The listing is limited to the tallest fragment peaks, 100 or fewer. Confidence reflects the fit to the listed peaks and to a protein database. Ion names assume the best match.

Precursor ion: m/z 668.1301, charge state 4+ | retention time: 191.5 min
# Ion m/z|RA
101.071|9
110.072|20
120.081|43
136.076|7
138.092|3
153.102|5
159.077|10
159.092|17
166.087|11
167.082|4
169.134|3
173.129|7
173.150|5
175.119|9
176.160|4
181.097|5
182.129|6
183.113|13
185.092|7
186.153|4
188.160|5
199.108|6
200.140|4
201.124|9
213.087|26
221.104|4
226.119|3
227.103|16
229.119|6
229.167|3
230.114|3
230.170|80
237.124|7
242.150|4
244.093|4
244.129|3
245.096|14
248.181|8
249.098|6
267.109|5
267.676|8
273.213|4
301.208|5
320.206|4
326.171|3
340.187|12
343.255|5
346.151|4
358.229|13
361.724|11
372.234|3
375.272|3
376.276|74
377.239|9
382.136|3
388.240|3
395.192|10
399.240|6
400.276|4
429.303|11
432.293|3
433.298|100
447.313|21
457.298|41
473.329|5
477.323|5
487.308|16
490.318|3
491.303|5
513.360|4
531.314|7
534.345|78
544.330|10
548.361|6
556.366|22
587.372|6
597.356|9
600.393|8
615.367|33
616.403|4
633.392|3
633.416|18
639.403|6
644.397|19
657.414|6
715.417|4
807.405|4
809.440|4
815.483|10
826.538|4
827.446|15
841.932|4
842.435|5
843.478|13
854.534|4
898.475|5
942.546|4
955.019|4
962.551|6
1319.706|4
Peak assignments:
y1 +K[TMT6plex]	376.276
y2 +G	433.298
y3 +T	534.345
y3++	267.676
y4 +V	633.416
b1 +[TMT6plex]-A	301.208
b2 +G	358.229
b3 +V	457.298
b4 +V	556.366
b5 +T	657.414
b7 +TG	815.483
b8 +F	962.551
b11 +IDE	1319.706
b14++ +HPE	841.932
b15++ +L	898.475
b16++ +L	955.019
y5-H2O++	372.234
b5-H2O	639.403
a1	273.213
a3	429.303
int TG	159.077
int VT-CO	173.129
int VT-H2O	183.113
int PE-CO	199.108
int VT	201.124
int PE	227.103
int ID	229.119
int LQ	242.150
int EH-H2O	249.098
int EH	267.109
int PEL	340.187
int DEH	382.136
imm. Q	101.071
imm. H	110.072
imm. F	120.081
cleaved tag	230.170
b14++ isotope	842.435
First choice: [TMT6plex]-AGVVTTGFIDEHPELLQVTGK[TMT6plex] - 0.99
Modified residues: a TMT 6/10/11-plex tag on the N-terminus and a TMT 6/10/11-plex tag on K21 | Error: +2.7 ppm | Share of listed intensity explained: 59% | Bond coverage: 15 of 20
Probable co-eluting peptide: [TMT6plex]-TGVLDQVVTDDWAK[TMT6plex]/3 at m/z 669.04, with b2 388.240, y2 447.313, b3 487.308, b4 600.393, y3 633.392, b5 715.417, b6 843.478, b7 942.546

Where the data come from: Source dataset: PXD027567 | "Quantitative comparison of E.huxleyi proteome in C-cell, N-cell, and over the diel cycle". Sample origin: Emiliania huxleyi. The digest was prepared with trypsin. Spectra from Q Exactive HF, fragmentation method HCD.